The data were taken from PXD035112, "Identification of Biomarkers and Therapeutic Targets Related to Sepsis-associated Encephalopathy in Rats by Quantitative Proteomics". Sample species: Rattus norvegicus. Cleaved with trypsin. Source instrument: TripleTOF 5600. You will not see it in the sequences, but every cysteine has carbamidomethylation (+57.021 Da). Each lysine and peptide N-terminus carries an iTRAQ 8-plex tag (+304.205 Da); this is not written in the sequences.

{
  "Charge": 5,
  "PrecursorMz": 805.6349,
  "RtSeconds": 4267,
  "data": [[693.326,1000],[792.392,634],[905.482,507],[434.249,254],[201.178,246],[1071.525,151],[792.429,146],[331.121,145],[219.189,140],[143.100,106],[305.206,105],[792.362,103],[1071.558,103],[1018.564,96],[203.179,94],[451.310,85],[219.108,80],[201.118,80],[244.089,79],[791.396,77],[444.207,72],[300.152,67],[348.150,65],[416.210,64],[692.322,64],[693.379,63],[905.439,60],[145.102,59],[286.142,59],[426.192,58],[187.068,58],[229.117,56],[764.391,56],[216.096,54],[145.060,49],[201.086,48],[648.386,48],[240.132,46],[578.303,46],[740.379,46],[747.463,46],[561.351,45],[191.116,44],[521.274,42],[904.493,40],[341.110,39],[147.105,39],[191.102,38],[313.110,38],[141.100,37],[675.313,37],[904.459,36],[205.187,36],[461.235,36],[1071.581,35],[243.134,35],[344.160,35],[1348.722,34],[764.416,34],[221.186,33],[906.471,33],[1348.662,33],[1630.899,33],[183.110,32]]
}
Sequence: ESGDVLLSGADIFAELGEVVSGAKPAYCEK
Conf.: probable, 90%
Modified residues: only the fixed ones
Chemical formula: C157[13C]21H287N42[15N]3O57S
Calculated mass: 4023.1279 Da
Intensity explained: 62%
Cleavages seen: 11 of 29
Protein match: Ketimine reductase mu-crystallin (Crym, Q9QYU4)
Position in protein: 256-285
Species: Rattus norvegicus
Assignments:
ion	m/z
internal SG	145.060
internal AD	187.068
internal FA-28	191.116
internal AE	201.086
internal SGA	216.096
internal FA	219.108
internal DI	229.117
internal GAD	244.089
internal ADI	300.152
tag ion	305.206
internal SGAD	331.121
internal FAE	348.150
b1	434.249
y1	451.310
internal IFAE	461.235
b2	521.274
b3	578.303
internal SGAK	648.386
b4-18	675.313
b4	693.326
y3	740.379
b5	792.392
b6	905.482
b7	1018.564
y6	1071.525
b11	1348.662